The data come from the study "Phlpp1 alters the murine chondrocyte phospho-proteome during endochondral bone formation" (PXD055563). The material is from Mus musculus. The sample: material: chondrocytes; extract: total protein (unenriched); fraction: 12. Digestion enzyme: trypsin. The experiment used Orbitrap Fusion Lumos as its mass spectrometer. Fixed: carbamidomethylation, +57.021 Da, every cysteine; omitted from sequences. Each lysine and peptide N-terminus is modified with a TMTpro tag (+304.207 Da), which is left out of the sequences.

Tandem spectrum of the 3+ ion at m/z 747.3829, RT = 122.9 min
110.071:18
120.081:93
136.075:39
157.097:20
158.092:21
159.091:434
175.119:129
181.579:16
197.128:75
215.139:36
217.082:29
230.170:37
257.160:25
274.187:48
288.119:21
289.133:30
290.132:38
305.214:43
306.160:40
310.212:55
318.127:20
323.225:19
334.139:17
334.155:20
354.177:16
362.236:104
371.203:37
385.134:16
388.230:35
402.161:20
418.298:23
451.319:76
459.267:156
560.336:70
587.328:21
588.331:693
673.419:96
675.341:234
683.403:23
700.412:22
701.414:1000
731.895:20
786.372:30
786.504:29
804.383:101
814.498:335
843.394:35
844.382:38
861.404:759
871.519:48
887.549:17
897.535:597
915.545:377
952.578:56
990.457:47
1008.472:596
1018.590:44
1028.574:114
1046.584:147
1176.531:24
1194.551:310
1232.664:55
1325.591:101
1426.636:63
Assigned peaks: immonium F (120.081), y1-NH3 (158.092), immonium W (159.091), y1 (175.119), int. LT-H2O (197.128), int. LT (215.139), int. ES (217.082), y2-NH3 (257.160), y2 (274.187), int. SEA (288.119), int. MW-CO (290.132), whole tag (305.214), int. WF-CO (306.160), int. MW (318.127), int. FGE (334.139), int. WF (334.155), b1 (362.236), y3-NH3 (371.203), y3 (388.230), int. SEAN (402.161), y4 (459.267), a3 (560.336), b3 (588.331), a4 (673.419), y6 (675.341), b4-H2O (683.403), b4 (701.414), y7-H2O (786.372), a5 (786.504), y7 (804.383), b5 (814.498), y8-H2O (843.394), y8-NH3 (844.382), y8 (861.404), a6 (887.549), b6-H2O (897.535), b6 (915.545), y9-H2O (990.457), y9 (1008.472), a7 (1018.590), b7-H2O (1028.574), b7 (1046.584), y10-H2O (1176.531), y10 (1194.551), b8 (1232.664), y11 (1325.591), y12 (1426.636)
Peptide call: GPELLTMWFGESEANVR 99%
PTMs: only the fixed ones
Chemical formula: C94[13C]7H155N23[15N]2O30S
Precursor mass error: +0.0 ppm
Share of listed intensity explained: 93%
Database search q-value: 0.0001
Protein match: Transitional endoplasmic reticulum ATPase (Vcp, Q01853)
Location: 544-560
Precursor neutral mass: 2239.127 Da